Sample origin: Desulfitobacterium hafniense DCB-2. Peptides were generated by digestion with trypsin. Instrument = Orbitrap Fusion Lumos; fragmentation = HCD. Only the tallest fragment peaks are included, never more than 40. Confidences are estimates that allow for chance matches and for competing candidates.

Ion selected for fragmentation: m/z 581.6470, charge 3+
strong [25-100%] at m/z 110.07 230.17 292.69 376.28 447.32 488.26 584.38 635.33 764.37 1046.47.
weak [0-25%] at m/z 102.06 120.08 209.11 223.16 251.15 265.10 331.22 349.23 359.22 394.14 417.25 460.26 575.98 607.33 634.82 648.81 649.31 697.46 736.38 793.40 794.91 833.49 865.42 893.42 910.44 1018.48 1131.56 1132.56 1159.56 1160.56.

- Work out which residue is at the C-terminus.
  Lysine [K].

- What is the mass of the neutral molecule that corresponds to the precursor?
  1741.919 Da, calculated as (m/z − 1.00728) × 3.

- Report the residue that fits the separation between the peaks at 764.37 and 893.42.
  Gap 129.05: glutamate (E), residue mass 129.04.

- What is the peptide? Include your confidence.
  [TMT6plex]-EEFEEH[Oxidation]IHAK[TMT6plex]
Reliability: high, 90%

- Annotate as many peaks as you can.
  imm(E) = 102.06, imm(H) = 110.07, imm(F) = 120.08, internal HA = 209.11, internal IH-CO = 223.16, intact tag = 230.17, internal IH = 251.15, y3++ = 292.69, a1 = 331.22, y4++ = 349.23, b1 = 359.22, y1 = 376.28, y5-NH3++ = 417.25, y2 = 447.32, a2 = 460.26, b2 = 488.26, y3 = 584.38, a3 = 607.33, b3 = 635.33, b8++ = 648.81, b8++ isotope = 649.31, y4 = 697.46, a4 = 736.38, b4 = 764.37, y5-NH3 = 833.49, a5 = 865.42, b5 = 893.42, a6 = 1018.48, b6 = 1046.47, a7 = 1131.56, a7 isotope = 1132.56, b7 = 1159.56, b7 isotope = 1160.56

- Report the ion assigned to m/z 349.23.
  At m/z 349.23 the ion is y4++, which denotes the last 4 residues (IHAK), charge 2+.